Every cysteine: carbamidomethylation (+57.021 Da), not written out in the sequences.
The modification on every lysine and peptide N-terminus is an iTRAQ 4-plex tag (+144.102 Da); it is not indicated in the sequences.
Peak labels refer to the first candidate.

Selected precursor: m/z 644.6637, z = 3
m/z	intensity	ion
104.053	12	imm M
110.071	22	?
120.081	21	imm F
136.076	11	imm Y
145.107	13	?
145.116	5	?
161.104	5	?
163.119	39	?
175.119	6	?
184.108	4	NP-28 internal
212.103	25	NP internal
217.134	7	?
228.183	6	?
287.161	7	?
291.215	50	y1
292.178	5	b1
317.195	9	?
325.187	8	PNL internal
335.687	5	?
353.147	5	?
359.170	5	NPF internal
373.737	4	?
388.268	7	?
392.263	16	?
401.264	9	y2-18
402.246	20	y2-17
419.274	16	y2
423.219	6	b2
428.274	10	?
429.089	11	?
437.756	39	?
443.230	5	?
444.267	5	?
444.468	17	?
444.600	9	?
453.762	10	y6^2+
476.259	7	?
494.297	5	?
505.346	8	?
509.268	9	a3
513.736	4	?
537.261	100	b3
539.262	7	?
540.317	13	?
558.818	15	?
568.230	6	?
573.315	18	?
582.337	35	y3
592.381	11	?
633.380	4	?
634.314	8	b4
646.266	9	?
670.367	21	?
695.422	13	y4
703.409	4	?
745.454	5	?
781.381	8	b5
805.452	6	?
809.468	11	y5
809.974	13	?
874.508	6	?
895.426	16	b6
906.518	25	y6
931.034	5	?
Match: FMNPFNMPNLYQK
Match probability: 99%
Molecular formula: C84[13C]6H134N20[15N]2O21S2; Calculated mass: 1930.9677 Da; Matched intensity: 51%; Bonds covered: 12 of 12; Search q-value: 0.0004; Observed mass: 1930.969 Da; Order not fixed by the main ion series: none

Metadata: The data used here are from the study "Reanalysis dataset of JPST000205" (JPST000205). Biological source: Homo sapiens. Sample details: strain: HCT116; material: cells; health: colorectal cancer; itraq mix: metastatic clone (116, 117) vs non-metastatic parent clone (114, 115). Digested with trypsin. Run on LTQ Orbitrap Velos.